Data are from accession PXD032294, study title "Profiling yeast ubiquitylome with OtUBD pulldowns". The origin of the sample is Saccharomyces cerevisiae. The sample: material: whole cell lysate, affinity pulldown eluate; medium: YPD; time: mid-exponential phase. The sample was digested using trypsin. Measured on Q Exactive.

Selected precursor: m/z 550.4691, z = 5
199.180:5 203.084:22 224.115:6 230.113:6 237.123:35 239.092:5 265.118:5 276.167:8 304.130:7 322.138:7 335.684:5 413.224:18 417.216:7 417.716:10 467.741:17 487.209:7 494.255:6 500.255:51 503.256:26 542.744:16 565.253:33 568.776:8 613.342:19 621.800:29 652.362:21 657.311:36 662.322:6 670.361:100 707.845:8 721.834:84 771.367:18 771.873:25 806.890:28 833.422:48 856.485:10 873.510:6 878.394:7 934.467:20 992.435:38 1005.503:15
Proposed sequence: GVDRESYANHLAEVAMATYGLSHTR (prob. 0.99)
Modifications: none
Molecular formula: C117H182N36O39S
Monoisotopic mass: 2747.3086 Da
Precursor error: +0.2 ppm
Explained intensity: 87%
Cleavages seen: 16 of 24
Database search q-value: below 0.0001
Source protein: Pleiotropic ABC efflux transporter of multiple drugs (PDR5, P33302)
Residues: 273-297
Taxon: Saccharomyces cerevisiae
Precursor neutral mass: 2747.309 Da
Fragment ions:
- 670.36: y_6
- 721.83: b_13++
- 500.26: y_4
- 833.42: y_7
- 992.44: b_9
- 657.31: b_12++
- 237.12: int. TY-CO
- 565.25: b_10++
- 621.80: b_11++
- 806.89: b_15++
- 503.26: y_9++
- 771.87: b_14++ iso1
- 203.08: int. AM
- 934.47: y_8
- 613.34: y_5
- 413.22: y_3
- 771.37: b_14++
- 467.74: y_8++
- 1005.50: y_9
- 568.78: y_10++
- 276.17: y_2
- 878.39: b_8
- 304.13: int. MAT
- 322.14: int. SYA
- 417.22: y_7++
- 494.26: y_9-H2O++
- 335.68: y_6++
- 265.12: int. TY